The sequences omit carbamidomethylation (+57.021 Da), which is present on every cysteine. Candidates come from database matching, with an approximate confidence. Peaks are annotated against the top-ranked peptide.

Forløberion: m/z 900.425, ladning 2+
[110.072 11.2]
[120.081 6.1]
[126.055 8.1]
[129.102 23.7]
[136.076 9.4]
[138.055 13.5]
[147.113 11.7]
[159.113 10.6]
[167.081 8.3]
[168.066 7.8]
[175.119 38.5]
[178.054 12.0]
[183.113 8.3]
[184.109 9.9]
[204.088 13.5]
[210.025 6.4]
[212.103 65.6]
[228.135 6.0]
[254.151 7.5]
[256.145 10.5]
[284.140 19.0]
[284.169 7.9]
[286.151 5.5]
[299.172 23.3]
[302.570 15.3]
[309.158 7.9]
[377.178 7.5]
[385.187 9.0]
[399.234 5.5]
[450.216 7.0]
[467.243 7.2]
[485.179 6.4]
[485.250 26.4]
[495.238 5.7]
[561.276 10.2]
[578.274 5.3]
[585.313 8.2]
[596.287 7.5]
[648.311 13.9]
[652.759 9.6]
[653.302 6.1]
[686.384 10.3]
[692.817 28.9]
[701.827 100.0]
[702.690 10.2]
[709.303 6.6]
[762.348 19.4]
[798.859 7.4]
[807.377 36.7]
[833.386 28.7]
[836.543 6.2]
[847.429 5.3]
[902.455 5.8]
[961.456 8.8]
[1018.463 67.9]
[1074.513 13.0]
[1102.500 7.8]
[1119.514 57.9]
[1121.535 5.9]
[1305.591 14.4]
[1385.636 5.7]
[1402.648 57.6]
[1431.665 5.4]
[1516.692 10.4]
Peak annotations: 175.119 is y1 +R, 561.276 is y5, 648.311 is y6 +S, 762.348 is y7 +N, 833.386 is y8 +A, 961.456 is y9 +Q, 1018.463 is y10 +G, 1119.514 is y11 +T, 1305.591 is y12 +W, 653.302 is y12^2+, 1402.648 is y13 +P, 701.827 is y13^2+, 1516.692 is y14 +N, 807.377 is y15^2+ +P, 1102.500 is y11-NH3, 1385.636 is y13-NH3, 692.817 is y13-H2O^2+, 798.859 is y15-NH3^2+, 159.113 is a2, 184.109 is int(PN-CO), 212.103 is int(PN), 256.145 is int(PW-CO), 284.140 is int(PW), 309.158 is int(PNP), 385.187 is int(PWT), 495.238 is int(PNPW), 596.287 is int(PNPWT)
Top candidate: SVPNPWTGQANSGSQNR, probability 99%
Intensity explained: 65%
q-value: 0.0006
Protein match: Ubiquilin-like protein (GEV33_011920, A0A8J6HA28)
Position in protein: 288-304
Order not shown by the fragments: S1-V2, G13-N16

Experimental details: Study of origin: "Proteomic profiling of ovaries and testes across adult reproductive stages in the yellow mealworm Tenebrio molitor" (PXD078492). Sample source (organism): Tenebrio molitor. Sample conditions: material: ovary; time: 1 days post-eclosion. The proteins were cleaved with trypsin. The fragmentation method was HCD, and the measurements were made on Q Exactive HF.